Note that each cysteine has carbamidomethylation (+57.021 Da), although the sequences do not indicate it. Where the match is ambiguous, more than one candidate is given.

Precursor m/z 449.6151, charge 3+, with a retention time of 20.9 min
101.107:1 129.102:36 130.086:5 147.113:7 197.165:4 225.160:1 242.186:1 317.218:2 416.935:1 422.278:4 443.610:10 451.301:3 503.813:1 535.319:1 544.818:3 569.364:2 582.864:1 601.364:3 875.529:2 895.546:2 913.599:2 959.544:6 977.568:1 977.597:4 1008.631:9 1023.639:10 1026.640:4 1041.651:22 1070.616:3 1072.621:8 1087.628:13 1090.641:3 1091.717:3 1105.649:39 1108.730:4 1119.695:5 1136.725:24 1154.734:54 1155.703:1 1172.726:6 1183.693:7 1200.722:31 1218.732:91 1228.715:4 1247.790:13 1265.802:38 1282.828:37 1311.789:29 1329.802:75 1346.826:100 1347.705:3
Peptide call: KLQTRKM(+15.99)KGLK
How sure: 99%
Modifications: oxidation on M7
Formula: C58H111N19O15S
Bond coverage: 6 of 10
Protein: Ribosome production factor 2 homolog (RPF2, Q9H7B2)
Organism: Homo sapiens
Precursor neutral mass: 1345.823 Da
What each peak is: y1 147.113; y3 317.218; y8 977.597; y9 1105.649; y10 1218.732; b2 242.186; b9 1087.628; b10 1200.722; y1-H2O 129.102; y1-NH3 130.086; y8-CH4SO 913.599; y9-CH4SO 1041.651; y9-NH3++ 544.818; y10-CH4SO 1154.734; b2-NH3 225.160; b9-CH4SO 1023.639; b9-NH3 1070.616; b9-H2O++ 535.319; b10-CH4SO 1136.725; b10-NH3 1183.693; a1 101.107; a10 1172.726; prec-H2O+++ 443.610; prec 1346.826

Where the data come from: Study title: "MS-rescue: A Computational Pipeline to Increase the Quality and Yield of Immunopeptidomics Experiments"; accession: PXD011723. Species: Homo sapiens. Sample preparation did not include digestion with a protease. The peptides were measured on Orbitrap Fusion Lumos.